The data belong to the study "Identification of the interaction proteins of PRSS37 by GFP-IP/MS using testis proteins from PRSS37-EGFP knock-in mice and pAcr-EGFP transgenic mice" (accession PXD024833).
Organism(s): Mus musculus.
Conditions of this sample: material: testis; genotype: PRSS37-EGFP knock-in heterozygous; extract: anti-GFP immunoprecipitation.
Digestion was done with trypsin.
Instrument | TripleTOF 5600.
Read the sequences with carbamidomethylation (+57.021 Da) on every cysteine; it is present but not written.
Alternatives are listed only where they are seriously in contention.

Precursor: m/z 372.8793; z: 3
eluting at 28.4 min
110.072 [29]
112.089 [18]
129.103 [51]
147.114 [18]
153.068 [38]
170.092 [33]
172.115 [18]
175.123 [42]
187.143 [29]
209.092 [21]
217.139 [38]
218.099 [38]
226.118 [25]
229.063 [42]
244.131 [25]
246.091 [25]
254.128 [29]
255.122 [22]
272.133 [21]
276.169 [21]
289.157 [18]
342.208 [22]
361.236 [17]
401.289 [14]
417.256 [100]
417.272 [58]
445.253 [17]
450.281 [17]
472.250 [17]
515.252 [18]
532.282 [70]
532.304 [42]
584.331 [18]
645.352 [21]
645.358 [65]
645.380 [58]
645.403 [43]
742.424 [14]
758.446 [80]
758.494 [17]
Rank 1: LNMLLDKNR, 99%
Calculated mass: 1115.6121 Da; Mass error: +3.5 ppm; Cleavages seen: 6 of 8; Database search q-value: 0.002; Measured neutral mass: 1115.616 Da
Fragment ions: y2 289.157, y3 417.256, y4 532.282, y5 645.358, y6 758.446, y7++ 445.253, b4 472.250, y2-NH3 272.133, y4-NH3 515.252